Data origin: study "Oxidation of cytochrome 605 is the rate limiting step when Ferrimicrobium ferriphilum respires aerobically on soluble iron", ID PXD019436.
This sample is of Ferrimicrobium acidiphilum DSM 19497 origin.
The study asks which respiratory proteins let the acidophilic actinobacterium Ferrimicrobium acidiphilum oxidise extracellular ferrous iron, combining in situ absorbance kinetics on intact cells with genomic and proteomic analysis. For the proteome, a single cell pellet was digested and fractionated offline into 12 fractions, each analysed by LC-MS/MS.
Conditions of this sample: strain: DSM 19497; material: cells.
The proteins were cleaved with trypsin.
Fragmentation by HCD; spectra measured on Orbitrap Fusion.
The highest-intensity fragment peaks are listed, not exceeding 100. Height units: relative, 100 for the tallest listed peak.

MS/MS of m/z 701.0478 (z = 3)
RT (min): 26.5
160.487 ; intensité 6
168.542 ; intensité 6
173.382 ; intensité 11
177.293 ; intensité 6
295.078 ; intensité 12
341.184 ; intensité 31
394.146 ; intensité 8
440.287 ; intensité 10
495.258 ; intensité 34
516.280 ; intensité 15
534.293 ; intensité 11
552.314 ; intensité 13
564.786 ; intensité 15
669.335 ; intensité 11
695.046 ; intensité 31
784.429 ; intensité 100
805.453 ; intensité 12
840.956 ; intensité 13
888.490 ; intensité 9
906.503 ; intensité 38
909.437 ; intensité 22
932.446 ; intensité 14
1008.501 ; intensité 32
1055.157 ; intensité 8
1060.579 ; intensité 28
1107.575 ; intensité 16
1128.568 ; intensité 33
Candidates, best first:
#1 EYKIPLTKPVGSLNEEQR (prob. 0.60)
#2 none of these (prob. 0.40)
Neutral mass: 2100.122 Da
Annotation: y8 = 932.446; y10 = 1128.568; y10²⁺ = 564.786; y14²⁺ = 784.429; b4 = 534.293; b4-H2O = 516.280; precursor-H2O³⁺ = 695.046; int. PVGS = 341.184; int. PLTK = 440.287
Probable co-eluting peptide: M[Oxidation]M[Oxidation]VVDADFSVQK [z=2] - b2 = 295.078; b3 = 394.146; y8 = 909.437; y9 = 1008.501; y10 = 1107.575